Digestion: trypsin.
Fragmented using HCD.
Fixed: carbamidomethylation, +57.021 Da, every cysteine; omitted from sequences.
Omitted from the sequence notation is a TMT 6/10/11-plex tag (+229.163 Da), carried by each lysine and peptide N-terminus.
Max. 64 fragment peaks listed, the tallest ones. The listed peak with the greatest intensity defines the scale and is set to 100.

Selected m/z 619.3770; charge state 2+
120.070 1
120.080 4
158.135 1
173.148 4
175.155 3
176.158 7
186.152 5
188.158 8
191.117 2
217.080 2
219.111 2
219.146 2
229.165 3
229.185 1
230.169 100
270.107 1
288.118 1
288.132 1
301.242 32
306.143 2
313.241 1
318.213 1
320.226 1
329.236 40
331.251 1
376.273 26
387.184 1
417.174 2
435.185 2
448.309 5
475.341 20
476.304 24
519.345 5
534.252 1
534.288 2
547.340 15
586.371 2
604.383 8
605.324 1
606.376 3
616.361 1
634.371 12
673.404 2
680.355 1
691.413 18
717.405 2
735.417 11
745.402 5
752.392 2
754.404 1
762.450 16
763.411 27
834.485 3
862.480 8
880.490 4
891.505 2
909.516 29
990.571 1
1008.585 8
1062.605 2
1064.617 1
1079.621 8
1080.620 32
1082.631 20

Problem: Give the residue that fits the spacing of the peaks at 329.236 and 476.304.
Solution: Spacing 147.068 -> phenylalanine (F), residue mass 147.068.

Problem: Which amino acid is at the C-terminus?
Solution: K (lysine).

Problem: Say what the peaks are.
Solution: 376.273 is y1, 475.341 is y2, 604.383 is y3, 691.413 is y4, 762.450 is y5, 909.516 is y6, 329.236 is b1, 476.304 is b2, 547.340 is b3, 634.371 is b4, 763.411 is b5, 862.480 is b6, 586.371 is y3-H2O, 673.404 is y4-H2O, 891.505 is y6-H2O, 616.361 is b4-H2O, 745.402 is b5-H2O, 301.242 is a1, 448.309 is a2, 519.345 is a3, 606.376 is a4, 735.417 is a5, 834.485 is a6, 191.117 is int FA-CO, 217.080 is int SE, 219.111 is int FA, 270.107 is int ASE-H2O, 288.118 is int ASE, 288.132 is int FAS-H2O, 306.143 is int FAS, 387.184 is int ASEV, 435.185 is int FASE, 120.080 is immonium F, 230.169 is cleaved tag

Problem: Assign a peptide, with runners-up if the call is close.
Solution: VFASEVK 0.99

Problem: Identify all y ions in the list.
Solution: y1, y2, y3, y4, y5 and y6.

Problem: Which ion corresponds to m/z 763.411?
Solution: mz=763.411; ion=b5; description=the first 5 residues (VFASE), charge 1+

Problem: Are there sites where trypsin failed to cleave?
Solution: Missed cleavages: none.